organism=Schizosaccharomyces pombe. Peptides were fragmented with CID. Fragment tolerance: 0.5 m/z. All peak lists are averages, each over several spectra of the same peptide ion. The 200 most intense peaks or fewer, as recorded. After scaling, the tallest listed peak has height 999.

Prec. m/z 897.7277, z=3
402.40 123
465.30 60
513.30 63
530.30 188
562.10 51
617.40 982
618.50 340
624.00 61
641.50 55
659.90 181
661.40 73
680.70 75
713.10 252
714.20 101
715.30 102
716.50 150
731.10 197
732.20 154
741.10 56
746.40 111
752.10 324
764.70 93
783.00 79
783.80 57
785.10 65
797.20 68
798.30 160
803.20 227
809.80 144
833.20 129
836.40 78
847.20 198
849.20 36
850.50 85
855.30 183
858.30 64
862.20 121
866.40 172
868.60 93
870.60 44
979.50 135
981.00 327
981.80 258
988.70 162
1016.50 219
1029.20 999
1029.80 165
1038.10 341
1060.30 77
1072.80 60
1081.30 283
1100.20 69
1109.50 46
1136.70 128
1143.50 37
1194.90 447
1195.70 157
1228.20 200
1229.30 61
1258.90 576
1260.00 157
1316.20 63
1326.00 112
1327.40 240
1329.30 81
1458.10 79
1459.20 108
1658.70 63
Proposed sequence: ENETGEAPADDVVMDEDASVSQVQR
Chance of being right: 90%
Modifications: none; Elemental formula: C107H171N31O48S; Share of listed intensity explained: 46%; Bond coverage: 11 of 24; Source protein: Cell division cycle protein 48 (cdc48, Q9P3A7); Location: 729-753; Species: Schizosaccharomyces pombe
Assignments:
  617.40 y5 or y11(2+)
  1258.90 b24(2+)
  1194.90 b23(2+)
  1038.10 b20(2+)
  981.00 y18(2+)
  1081.30 b21(2+) or y20(2+)
  713.10 b7-H2O
  1327.40 b13
  803.20 y7
  1016.50 y19(2+)
  1228.20 b12
  731.10 b7
  530.30 y4
  659.90 b6
  988.70 b19(2+)
  979.50 b19-H2O(2+)
  402.40 y7(2+) or y3
  714.20 b7-H2O iso1
  1229.30 b12 iso1
  1109.50 y21(2+)